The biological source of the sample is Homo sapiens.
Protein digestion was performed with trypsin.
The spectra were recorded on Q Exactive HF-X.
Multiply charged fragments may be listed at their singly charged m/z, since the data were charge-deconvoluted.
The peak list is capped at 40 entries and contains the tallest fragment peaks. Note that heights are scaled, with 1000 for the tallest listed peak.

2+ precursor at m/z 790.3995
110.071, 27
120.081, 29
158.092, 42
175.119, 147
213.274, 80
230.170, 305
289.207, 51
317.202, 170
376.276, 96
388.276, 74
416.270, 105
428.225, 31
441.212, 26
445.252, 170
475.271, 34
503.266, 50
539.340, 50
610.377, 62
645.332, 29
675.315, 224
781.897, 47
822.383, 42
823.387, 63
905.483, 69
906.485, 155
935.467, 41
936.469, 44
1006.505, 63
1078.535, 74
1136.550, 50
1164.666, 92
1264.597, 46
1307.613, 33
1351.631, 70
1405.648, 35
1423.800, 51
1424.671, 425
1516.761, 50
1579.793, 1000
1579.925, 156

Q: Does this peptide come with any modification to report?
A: Yes, the peptide bears a TMT 6/10/11-plex tag on the N-terminus.

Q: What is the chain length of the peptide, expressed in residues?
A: Residues: 14.

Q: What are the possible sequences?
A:
#1 (tmt)-SGEGDFLAEGGGVR [99%]

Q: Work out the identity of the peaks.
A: immonium F 120.081 | y1-NH3 158.092 | y1 175.119 | cleaved tag 230.170 | a1 289.207 | b1 317.202 | y5-NH3 428.225 | y5 445.252 | a3 475.271 | b3 503.266 | y7 645.332 | b5 675.315 | b6 822.383 | y9 905.483 | b7 935.467 | b7 13C 936.469 | b8 1006.505 | prec 1579.793